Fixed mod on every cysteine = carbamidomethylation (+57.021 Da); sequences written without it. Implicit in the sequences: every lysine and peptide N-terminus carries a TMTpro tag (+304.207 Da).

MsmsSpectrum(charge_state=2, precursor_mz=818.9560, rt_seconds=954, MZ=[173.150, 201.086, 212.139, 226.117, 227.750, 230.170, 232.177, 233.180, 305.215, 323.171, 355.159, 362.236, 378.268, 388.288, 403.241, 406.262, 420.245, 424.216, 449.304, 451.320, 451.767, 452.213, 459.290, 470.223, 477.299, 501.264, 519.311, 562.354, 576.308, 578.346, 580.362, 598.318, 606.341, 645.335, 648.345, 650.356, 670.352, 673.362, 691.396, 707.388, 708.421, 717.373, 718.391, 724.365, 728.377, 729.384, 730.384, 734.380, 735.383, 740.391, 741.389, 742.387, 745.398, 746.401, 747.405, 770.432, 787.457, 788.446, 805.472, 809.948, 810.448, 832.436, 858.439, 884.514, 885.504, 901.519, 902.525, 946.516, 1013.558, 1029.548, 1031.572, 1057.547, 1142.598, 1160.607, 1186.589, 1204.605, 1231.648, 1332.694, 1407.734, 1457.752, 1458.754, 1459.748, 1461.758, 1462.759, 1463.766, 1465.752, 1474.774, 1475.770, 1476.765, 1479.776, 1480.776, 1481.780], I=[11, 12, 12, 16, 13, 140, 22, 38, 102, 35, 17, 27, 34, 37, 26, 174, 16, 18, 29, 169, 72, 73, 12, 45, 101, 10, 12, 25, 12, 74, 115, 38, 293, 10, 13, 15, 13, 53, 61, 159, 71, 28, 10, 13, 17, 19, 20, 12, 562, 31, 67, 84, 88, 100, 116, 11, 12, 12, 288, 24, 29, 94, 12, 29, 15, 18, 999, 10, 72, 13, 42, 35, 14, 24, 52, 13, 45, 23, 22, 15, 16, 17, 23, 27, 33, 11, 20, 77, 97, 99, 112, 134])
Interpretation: TAEEPPQEK
How sure: very strong
Modified residues: only the fixed ones | Formula: C59[13C]14H119N13[15N]4O24 | Share of listed intensity explained: 68% | Cleavages seen: 8 of 8 | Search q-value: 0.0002 | Protein match: 17S U2 SnRNP complex component HTATSF1 (HTATSF1, O43719) | Position in protein: 96-104 | Protein's organism: Homo sapiens | Residues whose order the peaks leave open: none
Matched peaks: y(5) = 902.53; b(4) = 735.38; b(3) = 606.34; y(4) = 805.47; b(1) = 406.26; y(1) = 451.32; a(4) = 707.39; y(2) = 580.36; tag ion = 305.22; b(2) = 477.30; b(5) = 832.44; a(3) = 578.35; internal EPPQ = 452.21; y(6)-H2O = 1013.56; y(5)²⁺ = 451.77; y(3) = 708.42; y(3)-NH3 = 691.40; b(8) = 1186.59; y(8) = 1231.65; y(6) = 1031.57; b(7) = 1057.55; internal PPQ = 323.17; a(1) = 378.27; a(2) = 449.30; y(5)-H2O = 884.51; precursor-NH3²⁺ = 810.45; b(4)-H2O = 717.37; y(4)²⁺ = 403.24; y(2)-H2O = 562.35; precursor-H2O²⁺ = 809.95; y(7) = 1160.61; internal PQE = 355.16; internal PQ = 226.12; y(5)-NH3 = 885.50; y(7)-H2O = 1142.60; a(7) = 1029.55; y(4)-NH3 = 788.45; y(4)-H2O = 787.46; b(2)-H2O = 459.29; internal AE = 201.09

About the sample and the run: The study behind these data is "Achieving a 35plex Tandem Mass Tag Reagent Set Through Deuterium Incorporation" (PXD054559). Origin (species): Homo sapiens. The peptides come from proteins digested with trypsin. Precursors were fragmented using HCD.